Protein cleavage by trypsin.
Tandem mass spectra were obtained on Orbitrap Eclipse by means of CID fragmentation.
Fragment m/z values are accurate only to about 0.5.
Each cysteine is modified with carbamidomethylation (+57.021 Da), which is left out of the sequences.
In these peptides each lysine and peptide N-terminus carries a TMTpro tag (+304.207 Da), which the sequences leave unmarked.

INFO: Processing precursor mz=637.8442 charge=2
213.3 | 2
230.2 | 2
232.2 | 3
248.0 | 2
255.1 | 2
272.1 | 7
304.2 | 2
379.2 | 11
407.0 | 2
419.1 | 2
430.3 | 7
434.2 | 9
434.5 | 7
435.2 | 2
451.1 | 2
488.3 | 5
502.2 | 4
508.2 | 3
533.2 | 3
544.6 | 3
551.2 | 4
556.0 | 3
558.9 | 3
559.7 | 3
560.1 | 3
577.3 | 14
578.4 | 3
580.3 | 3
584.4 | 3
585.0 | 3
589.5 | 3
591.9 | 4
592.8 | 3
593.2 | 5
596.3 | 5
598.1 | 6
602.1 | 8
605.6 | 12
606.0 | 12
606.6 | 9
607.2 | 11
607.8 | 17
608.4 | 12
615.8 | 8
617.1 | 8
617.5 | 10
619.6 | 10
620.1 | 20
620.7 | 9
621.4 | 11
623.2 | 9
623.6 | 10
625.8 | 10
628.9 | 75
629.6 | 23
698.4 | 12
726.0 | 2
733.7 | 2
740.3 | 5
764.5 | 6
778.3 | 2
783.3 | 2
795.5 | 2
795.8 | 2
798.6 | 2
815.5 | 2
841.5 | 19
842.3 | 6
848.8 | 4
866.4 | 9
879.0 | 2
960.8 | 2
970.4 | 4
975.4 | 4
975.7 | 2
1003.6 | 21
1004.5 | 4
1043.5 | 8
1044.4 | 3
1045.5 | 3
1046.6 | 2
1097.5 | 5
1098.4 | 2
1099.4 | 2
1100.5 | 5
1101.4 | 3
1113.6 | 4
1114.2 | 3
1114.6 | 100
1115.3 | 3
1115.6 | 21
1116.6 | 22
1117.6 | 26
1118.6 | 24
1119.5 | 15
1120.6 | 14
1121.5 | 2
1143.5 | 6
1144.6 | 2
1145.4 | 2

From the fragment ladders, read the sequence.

Given a precursor m/z of 637.8442 and a charge of 2+, the neutral mass equals 1273.674 Da.

Start at 19.018 (water plus a proton) and follow the y series from the C-terminus:
y2 272.1: +253.1 = maybe P + R; order not shown
y? 577.3: +305.2 = a stretch that the mass alone does not identify
y? 740.3: +163.0 = Y
y? 841.5: +101.2 = T
Whole peptide (MH+) minus the last y ion: 433.2 = E with the terminal +304.21

b series, read from the N-terminus, starting from a proton (1.007):
b1 434.2: +433.2 = E with the terminal +304.21
b3 698.4: +264.2 = maybe T + Y; order not shown
b4 795.5: +97.1 = P
b5 866.4: +70.9 = A
b6 1003.6: +137.2 = H
b7 1100.5: +96.9 = P
Mass difference, last b ion to MH+ minus H2O: 156.2 = R

Record: peptide ETYPAHPR, matched; mass 1273.674 Da, calculated.

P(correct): 99%
Fragment annotation: 255.1 (y2-NH3) | 272.1 (y2) | 434.2 (b1) | 577.3 (y5) | 578.4 (y5 isotope) | 628.9 (precursor-H2O 2+) | 698.4 (b3) | 740.3 (y6) | 795.5 (b4) | 841.5 (y7) | 842.3 (y7 isotope) | 866.4 (b5) | 1003.6 (b6) | 1004.5 (b6 isotope) | 1100.5 (b7) | 1101.4 (b7 isotope)